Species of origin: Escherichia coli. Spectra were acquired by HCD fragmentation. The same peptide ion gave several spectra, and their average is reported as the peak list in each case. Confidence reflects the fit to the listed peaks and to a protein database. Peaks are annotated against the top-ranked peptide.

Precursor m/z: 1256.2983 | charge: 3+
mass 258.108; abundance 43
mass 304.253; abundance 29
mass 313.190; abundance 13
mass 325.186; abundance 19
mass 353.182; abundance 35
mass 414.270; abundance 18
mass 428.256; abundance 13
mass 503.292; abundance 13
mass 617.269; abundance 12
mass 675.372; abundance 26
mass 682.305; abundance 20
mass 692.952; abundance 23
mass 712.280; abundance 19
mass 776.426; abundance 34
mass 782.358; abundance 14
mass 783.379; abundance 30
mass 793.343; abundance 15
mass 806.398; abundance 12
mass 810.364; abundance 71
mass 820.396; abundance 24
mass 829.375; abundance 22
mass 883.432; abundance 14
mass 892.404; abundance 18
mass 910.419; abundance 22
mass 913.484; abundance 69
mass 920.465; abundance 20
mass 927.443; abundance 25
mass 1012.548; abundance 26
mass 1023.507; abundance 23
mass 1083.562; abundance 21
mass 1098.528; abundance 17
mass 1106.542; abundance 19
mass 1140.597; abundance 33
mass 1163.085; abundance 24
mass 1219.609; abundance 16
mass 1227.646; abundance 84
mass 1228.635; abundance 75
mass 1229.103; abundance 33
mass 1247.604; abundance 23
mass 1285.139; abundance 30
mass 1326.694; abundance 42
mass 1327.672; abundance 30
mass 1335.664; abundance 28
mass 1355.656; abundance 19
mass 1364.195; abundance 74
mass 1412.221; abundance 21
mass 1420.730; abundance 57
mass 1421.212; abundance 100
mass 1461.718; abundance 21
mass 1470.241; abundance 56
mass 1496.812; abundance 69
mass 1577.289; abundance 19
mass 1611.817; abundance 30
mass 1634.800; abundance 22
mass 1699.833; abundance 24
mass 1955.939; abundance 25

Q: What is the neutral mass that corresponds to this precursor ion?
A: 3765.873 Da, obtained as 3 × (m/z − 1.00728).

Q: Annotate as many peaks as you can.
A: y27++ M+1 at 1421.212; y12+ at 1227.646; y23++ at 1228.635; y26++ at 1364.195; b7-H2O+ at 810.364; y15+ at 1496.812; y8+ at 913.484; y27++ at 1420.730; y28++ at 1470.241; b2+ at 258.108; y13+ at 1326.694; b3-H2O+ at 353.182; y7+ at 776.426; y11+ at 1140.597; y24++ at 1285.139; y16+ at 1611.817; y25++ at 1335.664; y9+ at 1012.548; y6+ at 675.372; b8+ at 927.443; y22++ at 1163.085; b9-NH3+ at 1023.507; b8-NH3+ at 910.419; y28-NH3++ at 1461.718; y10+ at 1083.562; y27-NH3++ at 1412.221; y18++ at 920.465; b6-NH3+ at 712.280; y26-NH3++ at 1355.656; y21++ at 1106.542; y23-H2O++ at 1219.609; y4+ at 503.292; int. NVV at 313.190; y16++ at 806.398

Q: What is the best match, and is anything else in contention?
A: EQLEDNVVLGTLMLEQDEVDGLVSGAVHTTANTIR
Confidence: 99%
Next best: nothing close

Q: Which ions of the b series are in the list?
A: b2 and b8.

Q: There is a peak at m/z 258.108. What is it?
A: mz=258.108; ion=b2+; description=the first 2 residues (EQ), charge 1+